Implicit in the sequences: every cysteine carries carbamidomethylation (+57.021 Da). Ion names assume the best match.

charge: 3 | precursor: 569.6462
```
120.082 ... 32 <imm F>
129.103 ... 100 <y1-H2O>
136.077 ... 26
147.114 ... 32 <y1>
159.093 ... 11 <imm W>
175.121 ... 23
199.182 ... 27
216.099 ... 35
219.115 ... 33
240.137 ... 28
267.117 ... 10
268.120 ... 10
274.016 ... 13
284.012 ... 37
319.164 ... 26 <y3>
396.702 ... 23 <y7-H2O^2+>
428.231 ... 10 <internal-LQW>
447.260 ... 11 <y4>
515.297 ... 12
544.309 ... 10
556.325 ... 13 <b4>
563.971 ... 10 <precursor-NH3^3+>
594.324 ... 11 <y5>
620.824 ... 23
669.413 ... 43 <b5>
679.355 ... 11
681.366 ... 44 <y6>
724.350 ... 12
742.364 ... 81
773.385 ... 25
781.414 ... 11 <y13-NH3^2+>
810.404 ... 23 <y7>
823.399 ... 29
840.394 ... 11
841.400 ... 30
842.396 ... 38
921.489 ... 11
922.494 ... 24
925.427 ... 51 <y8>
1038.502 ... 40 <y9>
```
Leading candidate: KLQWLLDESFKGDK, high
Modified residues: none | Formula: C79H123N19O23 | Precursor mass error: +7.5 ppm | Matched intensity: 47% | Protein match: Endoplasmic reticulum aminopeptidase 1 (ERAP1, Q9NZ08) | Protein positions: 813-826 | Taxon: Homo sapiens | Precursor neutral mass: 1705.917 Da

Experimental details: The sample was obtained from Homo sapiens. MS2 fragmentation method: HCD.